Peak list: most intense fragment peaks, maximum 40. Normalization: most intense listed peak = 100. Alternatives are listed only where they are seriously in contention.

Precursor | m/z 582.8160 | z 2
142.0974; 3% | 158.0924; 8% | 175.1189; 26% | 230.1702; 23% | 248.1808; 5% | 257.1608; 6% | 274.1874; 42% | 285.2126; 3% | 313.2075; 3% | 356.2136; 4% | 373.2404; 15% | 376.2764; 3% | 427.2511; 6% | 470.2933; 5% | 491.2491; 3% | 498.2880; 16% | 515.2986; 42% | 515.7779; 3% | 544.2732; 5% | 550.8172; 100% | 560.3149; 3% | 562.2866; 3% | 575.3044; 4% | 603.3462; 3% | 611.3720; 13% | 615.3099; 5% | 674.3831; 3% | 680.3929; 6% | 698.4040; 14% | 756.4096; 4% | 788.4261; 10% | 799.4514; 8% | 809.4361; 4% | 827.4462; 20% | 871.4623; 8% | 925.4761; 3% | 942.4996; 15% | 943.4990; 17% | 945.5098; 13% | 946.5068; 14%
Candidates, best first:
- [+229.1629]-M[+15.9949]NALSEVR, near certain
Modified residues: a TMT 6/10/11-plex tag on the N-terminus and oxidation on M1 | Molecular formula: C45[13C]4H86N13[15N]O16S | Monoisotopic mass: 1163.6171 Da | Mass error: +0.3 ppm | Measured neutral mass: 1163.617 Da | Order not shown by the fragments: L4-E6
Assignments: y1-NH3 158.0924, y1 175.1189, intact tag 230.1702, y2-NH3 257.1608, y2 274.1874, b2-CH4SO 427.2511, b2 491.2491, b3-CH4SO 498.2880, b3-H2O 544.2732, precursor-CH4SO^2+ 550.8172, b3 562.2866, y5 603.3462, b4-CH4SO 611.3720, y6 674.3831, b5-CH4SO 698.4040, y7 788.4261, b6-CH4SO 827.4462

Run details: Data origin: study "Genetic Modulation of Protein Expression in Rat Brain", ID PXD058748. The biological source of the sample is Rattus norvegicus. Sample details: material: whole brain. The digesting enzyme was trypsin. Instrument and fragmentation method: Orbitrap Fusion, HCD.